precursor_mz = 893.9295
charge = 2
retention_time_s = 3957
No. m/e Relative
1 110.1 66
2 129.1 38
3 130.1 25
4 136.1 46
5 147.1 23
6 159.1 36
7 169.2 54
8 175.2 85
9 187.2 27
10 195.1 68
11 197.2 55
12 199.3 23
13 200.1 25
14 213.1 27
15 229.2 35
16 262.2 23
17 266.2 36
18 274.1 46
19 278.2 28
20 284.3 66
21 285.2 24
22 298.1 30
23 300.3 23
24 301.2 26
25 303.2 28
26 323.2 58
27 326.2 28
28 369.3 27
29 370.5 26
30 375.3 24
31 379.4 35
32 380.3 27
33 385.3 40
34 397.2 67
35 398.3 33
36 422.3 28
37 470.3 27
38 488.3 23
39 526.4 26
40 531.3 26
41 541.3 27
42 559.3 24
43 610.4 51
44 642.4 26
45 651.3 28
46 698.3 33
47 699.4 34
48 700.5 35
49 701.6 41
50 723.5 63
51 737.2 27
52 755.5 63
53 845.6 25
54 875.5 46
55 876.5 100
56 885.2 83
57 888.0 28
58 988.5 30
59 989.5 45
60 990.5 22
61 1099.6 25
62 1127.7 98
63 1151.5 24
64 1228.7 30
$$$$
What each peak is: 175.2 = y1 +R; 876.5 = y8; 1151.5 = y10 +C[+57.0215]D; 195.1 = b2 +GH; 323.2 = b3 +Q; 422.3 = b4 +V; 885.2 = p-H2O++; 110.1 = imm(H)
Proposed sequence: GHQVTLC[+57.0215]DLSGEMIAR (fairly high, 90%)
PTMs: carbamidomethylation on C7
Precursor error: -3.2 ppm
Share of listed intensity explained: 21%

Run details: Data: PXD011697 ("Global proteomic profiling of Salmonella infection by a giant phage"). Sample: Salmonella phage SPN3US. Proteins were cut into peptides with trypsin. Measurements were performed with Orbitrap Fusion Lumos as the instrument. Fragment tolerance: 0.5 m/z.